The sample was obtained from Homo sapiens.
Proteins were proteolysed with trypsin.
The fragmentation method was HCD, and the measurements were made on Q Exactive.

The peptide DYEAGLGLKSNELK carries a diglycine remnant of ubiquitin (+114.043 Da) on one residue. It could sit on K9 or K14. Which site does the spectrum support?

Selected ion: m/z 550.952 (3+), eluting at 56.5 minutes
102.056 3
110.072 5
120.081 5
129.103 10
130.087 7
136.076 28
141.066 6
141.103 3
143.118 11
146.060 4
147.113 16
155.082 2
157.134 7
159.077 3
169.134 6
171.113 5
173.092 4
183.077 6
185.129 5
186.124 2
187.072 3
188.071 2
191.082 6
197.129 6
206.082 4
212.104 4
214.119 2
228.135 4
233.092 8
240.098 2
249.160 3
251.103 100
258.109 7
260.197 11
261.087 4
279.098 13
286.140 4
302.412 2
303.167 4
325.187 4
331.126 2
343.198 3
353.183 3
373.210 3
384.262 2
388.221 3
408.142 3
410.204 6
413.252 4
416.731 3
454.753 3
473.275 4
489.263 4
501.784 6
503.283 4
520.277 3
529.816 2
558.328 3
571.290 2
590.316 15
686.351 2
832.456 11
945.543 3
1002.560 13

The answer is K9, corresponding to DYEAGLGLK(+114.04)SNELK. Looking at y1 at 147.113, y2 at 260.197 and y5 at 590.316, the match is with K9, not with K14.

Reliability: almost certain
Peak annotations: {"251.10": "a2", "136.08": "imm Y", "147.11": "y1", "590.32": "y5", "279.10": "b2", "1002.56": "y8", "832.46": "y6", "260.20": "y2", "143.12": "GL-CO internal", "129.10": "y1-H2O", "258.11": "EAG internal", "130.09": "y1-NH3", "501.78": "y8++", "171.11": "GL internal", "228.14": "GLG internal", "261.09": "b2-H2O", "473.28": "y7++", "413.25": "GLK(+114.04) internal", "503.28": "y4", "102.06": "imm E", "945.54": "y7", "416.73": "y6++", "408.14": "b3", "558.33": "y9++", "331.13": "SNE internal", "240.10": "EAG-H2O internal"}